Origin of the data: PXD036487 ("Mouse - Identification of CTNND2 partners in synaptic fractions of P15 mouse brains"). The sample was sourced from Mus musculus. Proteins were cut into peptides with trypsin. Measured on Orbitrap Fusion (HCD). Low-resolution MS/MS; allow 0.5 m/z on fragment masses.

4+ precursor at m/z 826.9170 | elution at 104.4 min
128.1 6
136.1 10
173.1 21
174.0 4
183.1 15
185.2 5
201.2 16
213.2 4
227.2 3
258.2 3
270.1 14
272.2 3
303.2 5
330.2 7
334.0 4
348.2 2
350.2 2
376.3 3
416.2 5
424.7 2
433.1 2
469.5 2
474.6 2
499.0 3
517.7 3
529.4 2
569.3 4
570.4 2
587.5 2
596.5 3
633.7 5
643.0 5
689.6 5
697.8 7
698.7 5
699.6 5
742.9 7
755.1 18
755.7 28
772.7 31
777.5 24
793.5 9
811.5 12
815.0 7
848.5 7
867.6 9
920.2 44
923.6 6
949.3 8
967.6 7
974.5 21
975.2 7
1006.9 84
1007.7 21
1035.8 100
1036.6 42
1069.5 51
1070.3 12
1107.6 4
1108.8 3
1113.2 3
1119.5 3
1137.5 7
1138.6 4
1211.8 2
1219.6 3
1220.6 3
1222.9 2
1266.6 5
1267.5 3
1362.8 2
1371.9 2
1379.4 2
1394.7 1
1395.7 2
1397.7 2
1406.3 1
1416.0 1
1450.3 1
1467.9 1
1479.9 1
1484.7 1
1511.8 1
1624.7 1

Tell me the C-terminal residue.
K, that is, lysine.

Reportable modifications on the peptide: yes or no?
Nope.

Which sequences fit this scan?
  VTSPYWEERIFYLLLQECSVTDKQTQK | near certain, 99%

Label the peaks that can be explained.
1035.8,y25+++
1006.9,y24+++
1069.5,y26+++
920.2,y22+++
777.5,b12-H2O++
173.1,a2
974.5,b8-H2O or y23+++
201.2,b2
183.1,b2-H2O
270.1,b3-H2O
136.1,Y immonium
867.6,y15++
949.3,y16++
1137.5,y10
848.5,y7
1266.6,y11
1138.6,y10 13C
569.3,y10++
1267.5,y11 13C
1119.5,y10-H2O
376.3,y3
258.2,y2-NH3
424.7,y7++
1394.7,y12

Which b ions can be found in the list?
b2.

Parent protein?
Ubiquitin carboxyl-terminal hydrolase CYLD (Cyld, Q80TQ2), residues 11 to 37.

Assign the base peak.
The ion y25+++ gives the peak at m/z 1035.8; it corresponds to the last 25 residues (SPYWEERIFYLLLQECSVTDKQTQK), charge 3+.